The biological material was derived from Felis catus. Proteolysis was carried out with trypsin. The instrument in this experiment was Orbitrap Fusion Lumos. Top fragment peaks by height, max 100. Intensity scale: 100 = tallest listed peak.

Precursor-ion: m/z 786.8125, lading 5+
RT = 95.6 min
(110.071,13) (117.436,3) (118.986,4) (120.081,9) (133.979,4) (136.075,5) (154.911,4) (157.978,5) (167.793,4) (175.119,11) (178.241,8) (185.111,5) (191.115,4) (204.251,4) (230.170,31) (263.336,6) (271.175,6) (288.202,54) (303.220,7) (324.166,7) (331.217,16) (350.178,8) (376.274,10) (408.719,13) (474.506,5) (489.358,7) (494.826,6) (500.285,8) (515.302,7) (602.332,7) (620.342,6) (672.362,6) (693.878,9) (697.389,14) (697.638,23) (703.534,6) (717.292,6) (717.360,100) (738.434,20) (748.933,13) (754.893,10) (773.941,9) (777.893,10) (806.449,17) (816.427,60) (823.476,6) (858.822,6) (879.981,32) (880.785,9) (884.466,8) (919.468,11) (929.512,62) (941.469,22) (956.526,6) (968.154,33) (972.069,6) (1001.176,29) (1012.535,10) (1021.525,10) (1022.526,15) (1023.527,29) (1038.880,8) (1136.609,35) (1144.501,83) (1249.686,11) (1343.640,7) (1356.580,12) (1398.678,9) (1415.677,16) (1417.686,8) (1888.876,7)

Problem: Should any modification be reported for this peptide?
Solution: Yes; a TMT 6/10/11-plex tag on the N-terminus, a TMT 6/10/11-plex tag on K13, a TMT 6/10/11-plex tag on K17 and carbamidomethylation on C24.

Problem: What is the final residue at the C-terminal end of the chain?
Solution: It is arginine (R).

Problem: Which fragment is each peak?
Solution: 175.119 = y1+ +R, 288.202 = y2+ +L, 500.285 = y4+ +PD, 1144.501 = y10+, 1356.580 = y12+ +PD, 941.469 = y15++ +PAK[TMT6plex], 880.785 = y19+++, 968.154 = y21+++ +FD, 1001.176 = y22+++ +V, 1038.880 = y23+++ +L, 331.217 = b1+ +[TMT6plex]-T, 515.302 = b3+ +PS, 602.332 = b4+ +S, 717.360 = b5+ +D, 816.427 = b6+ +V, 929.512 = b7+ +L, 956.526 = b13++, 858.822 = b17+++, 271.175 = y2-NH3+, 303.220 = a1+, 738.434 = internal PAK[TMT6plex]PD, 110.071 = imm H, 120.081 = imm F, 136.075 = imm Y, 230.170 = whole tag

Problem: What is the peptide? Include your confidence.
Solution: [TMT6plex]-TPSSDVLVFDYTK[TMT6plex]HPAK[TMT6plex]PDPSGEC[Carbamidomethyl]NPDLR (confidence 0.99)

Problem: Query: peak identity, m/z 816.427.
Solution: m/z: 816.427 | Ion: b6+ | Description: the first 6 residues (TPSSDV), charge 1+

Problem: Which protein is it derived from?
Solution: Histone-binding protein RBBP4-like N-terminal domain-containing protein (RBBP7, A0ABI7W2K5), residues 187 to 215.

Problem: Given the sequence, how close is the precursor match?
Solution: Calculation gives m/z 786.8120, hence an error of +0.6 ppm.